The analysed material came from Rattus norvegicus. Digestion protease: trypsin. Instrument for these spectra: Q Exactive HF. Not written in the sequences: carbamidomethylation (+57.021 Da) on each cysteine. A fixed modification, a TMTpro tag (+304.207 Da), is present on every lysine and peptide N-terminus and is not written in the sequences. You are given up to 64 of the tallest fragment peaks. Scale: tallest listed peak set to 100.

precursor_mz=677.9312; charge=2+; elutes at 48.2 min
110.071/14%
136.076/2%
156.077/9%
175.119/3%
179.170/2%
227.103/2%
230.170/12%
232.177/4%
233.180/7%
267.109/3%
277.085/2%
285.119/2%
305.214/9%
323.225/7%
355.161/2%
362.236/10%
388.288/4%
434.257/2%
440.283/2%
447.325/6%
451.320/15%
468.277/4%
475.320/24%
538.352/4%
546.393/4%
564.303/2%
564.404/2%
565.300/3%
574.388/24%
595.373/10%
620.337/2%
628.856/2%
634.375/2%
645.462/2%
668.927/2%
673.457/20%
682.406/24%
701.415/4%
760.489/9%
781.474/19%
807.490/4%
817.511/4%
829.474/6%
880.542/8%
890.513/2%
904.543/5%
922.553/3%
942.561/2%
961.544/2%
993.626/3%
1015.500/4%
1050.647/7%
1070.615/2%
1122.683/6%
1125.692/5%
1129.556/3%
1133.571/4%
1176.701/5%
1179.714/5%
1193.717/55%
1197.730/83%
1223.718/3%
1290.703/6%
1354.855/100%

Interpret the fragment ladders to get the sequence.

With m/z 677.9312 and charge 2+, the precursor has a neutral mass of 1353.848 Da.

y series from the C-terminal end, starting value H2O + H+ (19.018):
y1 451.320: +432.302 = K(+304.21)
y2 538.352: +87.032 = S
y3 595.373: +57.021 = G
y4 682.406: +87.033 = S
y5 781.474: +99.068 = V
y6 880.542: +99.068 = V
y7 993.626: +113.084 = L/I
Going from the last y ion to the whole peptide (MH+): 361.23 = G with the terminal +304.21

Reading the b ions from the N-terminus, with a proton (1.007) as the start:
b1 362.236: +361.229 = G with the terminal +304.21
b2 475.320: +113.084 = L/I
b3 574.388: +99.068 = V
b4 673.457: +99.069 = V
b5 760.489: +87.032 = S
b6 817.511: +57.022 = G
b7 904.543: +87.032 = S
Last b ion to whole peptide (MH+, less water): 432.30 = K(+304.21)

Result: GLVVSGSK, 1353.848 Da (calculated). The masses do not tell L from I, so that choice is not read from the ladders.

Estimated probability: 99%
Peak identities:
- y1, 451.320
- y2, 538.352
- y3, 595.373
- y4, 682.406
- y5, 781.474
- y6, 880.542
- y7, 993.626
- b1, 362.236
- b2, 475.320
- b3, 574.388
- b4, 673.457
- b5, 760.489
- b6, 817.511
- b7, 904.543
- a2, 447.325
- a3, 546.393
- a4, 645.462
- precursor-H2O^2, 668.927
- precursor, 1354.855
- tag ion, 305.214